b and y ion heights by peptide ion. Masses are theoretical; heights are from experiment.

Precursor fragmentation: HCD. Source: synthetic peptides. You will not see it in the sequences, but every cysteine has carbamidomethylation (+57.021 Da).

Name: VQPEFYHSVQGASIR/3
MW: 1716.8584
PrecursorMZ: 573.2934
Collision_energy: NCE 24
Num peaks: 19
175.119 1 y_1
228.134 20 b_2
375.235 1 y_3
446.272 1 y_4
477.759 1 y_9²⁺
494.730 1 b_8²⁺
503.294 2 y_5
559.291 1 y_10²⁺
601.298 1 b_5
631.352 2 y_6
632.825 4 y_11²⁺
697.347 1 y_12²⁺
730.421 1 y_7
745.873 100 y_13²⁺
817.453 3 y_8
954.512 2 y_9
988.452 1 b_8
1117.575 1 y_10
1264.643 1 y_11

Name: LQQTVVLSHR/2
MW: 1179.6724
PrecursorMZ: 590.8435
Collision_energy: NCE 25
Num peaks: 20
175.119 8 y_1
242.150 73 b_2
312.178 8 y_2
370.208 19 b_3
399.210 27 y_3
406.243 1 y_7²⁺
470.272 35 y_8²⁺
471.256 10 b_4
512.294 28 y_4
534.301 22 y_9²⁺
570.325 9 b_5
611.362 59 y_5
669.393 6 b_6
710.431 28 y_6
782.477 3 b_7
811.478 50 y_7
869.509 1 b_8
939.537 100 y_8
1006.568 1 b_9
1067.596 1 y_9

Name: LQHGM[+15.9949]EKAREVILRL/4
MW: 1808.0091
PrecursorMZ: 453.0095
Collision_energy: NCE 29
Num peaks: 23
132.102 2 y_1
242.150 8 b_2
257.689 1 y_4²⁺
288.203 1 y_2
366.577 1 y_9³⁺
379.209 2 b_3
399.533 1 b_10³⁺
401.287 3 y_3
449.795 1 y_7²⁺
458.603 1 y_11³⁺
477.610 11 y_12³⁺
485.314 6 y_8²⁺
514.371 2 y_4
523.296 100 y_13³⁺
549.361 5 y_9²⁺
559.979 19 b_14³⁺
565.982 6 y_14³⁺
613.440 1 y_5
613.883 3 y_10²⁺
648.330 1 b_11²⁺
687.400 1 y_11²⁺
715.911 9 y_12²⁺
742.482 1 y_6

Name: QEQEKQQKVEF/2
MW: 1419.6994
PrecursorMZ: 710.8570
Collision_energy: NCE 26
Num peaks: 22
166.086 2 y_1
258.108 21 b_2
295.129 15 y_2
386.167 7 b_3
394.197 11 y_3
514.262 15 b_8²⁺
515.210 9 b_4
522.292 13 y_4
563.796 71 b_9²⁺
582.306 15 y_9²⁺
628.318 100 b_10²⁺
643.305 3 b_5
646.828 7 y_10²⁺
650.351 10 y_5
771.363 7 b_6
778.409 12 y_6
899.422 15 b_7
906.504 14 y_7
1027.517 10 b_8
1035.547 9 y_8
1126.585 15 b_9
1163.605 11 y_9

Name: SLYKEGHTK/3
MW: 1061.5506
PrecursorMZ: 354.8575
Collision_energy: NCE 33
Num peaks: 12
147.113 27 y_1
193.113 6 y_3²⁺
201.123 16 b_2
221.624 3 y_4²⁺
248.160 34 y_2
350.193 26 y_6²⁺
385.219 22 y_3
431.725 19 y_7²⁺
442.241 35 y_4
571.283 100 y_5
699.378 50 y_6
862.442 7 y_7

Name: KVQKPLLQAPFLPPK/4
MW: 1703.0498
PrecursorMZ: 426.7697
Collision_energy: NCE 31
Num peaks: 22
147.113 25 y_1
171.113 15 y_3²⁺
227.655 2 y_4²⁺
228.171 3 b_2
244.166 49 y_2
341.218 100 y_3
349.715 10 y_6²⁺
356.229 9 b_3
404.276 4 b_7²⁺
454.302 14 y_4
468.305 5 b_8²⁺
484.324 4 b_4
503.824 24 b_9²⁺
552.350 15 b_10²⁺
581.377 2 b_5
601.371 6 y_5
625.885 9 b_11²⁺
698.424 6 y_6
779.479 3 b_14²⁺
807.545 3 b_7
935.604 2 b_8
1006.641 4 b_9